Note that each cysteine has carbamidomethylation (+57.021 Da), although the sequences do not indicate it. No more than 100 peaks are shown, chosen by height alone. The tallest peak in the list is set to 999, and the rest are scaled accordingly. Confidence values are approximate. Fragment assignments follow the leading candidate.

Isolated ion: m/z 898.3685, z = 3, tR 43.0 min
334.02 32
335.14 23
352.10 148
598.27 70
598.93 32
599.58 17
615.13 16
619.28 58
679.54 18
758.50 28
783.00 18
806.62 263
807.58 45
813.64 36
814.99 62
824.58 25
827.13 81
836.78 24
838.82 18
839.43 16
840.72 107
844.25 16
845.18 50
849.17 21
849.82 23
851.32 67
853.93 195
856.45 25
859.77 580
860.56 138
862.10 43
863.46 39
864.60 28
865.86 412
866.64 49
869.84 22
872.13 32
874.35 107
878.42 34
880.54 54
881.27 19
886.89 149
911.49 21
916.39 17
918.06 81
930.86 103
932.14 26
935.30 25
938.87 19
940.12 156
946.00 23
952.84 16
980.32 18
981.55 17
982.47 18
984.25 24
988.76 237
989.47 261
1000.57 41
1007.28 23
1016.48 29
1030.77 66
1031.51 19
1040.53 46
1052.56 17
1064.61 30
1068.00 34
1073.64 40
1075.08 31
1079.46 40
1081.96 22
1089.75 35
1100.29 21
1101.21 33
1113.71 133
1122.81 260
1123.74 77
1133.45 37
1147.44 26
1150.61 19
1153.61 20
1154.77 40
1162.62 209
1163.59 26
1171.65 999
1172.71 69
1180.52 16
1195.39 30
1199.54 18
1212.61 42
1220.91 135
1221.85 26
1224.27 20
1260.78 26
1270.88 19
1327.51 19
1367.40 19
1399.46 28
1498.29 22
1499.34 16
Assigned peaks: 806.62 is y14^2, 988.76 is y17^2 +PTS[Phospho], 1079.46 is y18^2 +T[Phospho], 1171.65 is y20^2 +PS, 1220.91 is y21^2 +V, 352.10 is b3 +DHV, 1162.62 is y20-H2O^2, 619.28 is b6-H3PO4, 984.25 is b9-H3PO4, 874.35 is b16-H3PO4^2, 918.06 is b17-H3PO4^2, 840.72 is b22^3 or y15-H3PO4^2, 940.12 is y17-H3PO4^2 or y16^2, 1122.81 is y19^2 or y20-H3PO4^2, 865.86 is precursor-H3PO4^3
Likeliest peptide: DHVPST[Phospho]PTS[Phospho]PFGDSMESSTELRR - leaning or DHVPST[Phospho]PT[Phospho]SPFGDSMESSTELRR - doubtful
These differ only in where the modification sits.
Protein match: Microtubule cross-linking factor 1 (Mtcl1, Q3UHU5); Location: 606-628; Taxon: Mus musculus; Precursor neutral mass: 2692.084 Da

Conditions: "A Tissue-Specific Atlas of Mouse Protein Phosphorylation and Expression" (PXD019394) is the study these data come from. Sample species: Mus musculus. Tissue protein extracts separated by SDS-PAGE (65 µg), gel slices digested in-gel with trypsin; phosphopeptides enriched by SCX fractionation and IMAC; LC-MS/MS on LTQ-Velos-Orbitrap. The proteins had been digested by trypsin. MS2 fragmentation method: CID. Fragment m/z values are accurate only to about 0.5.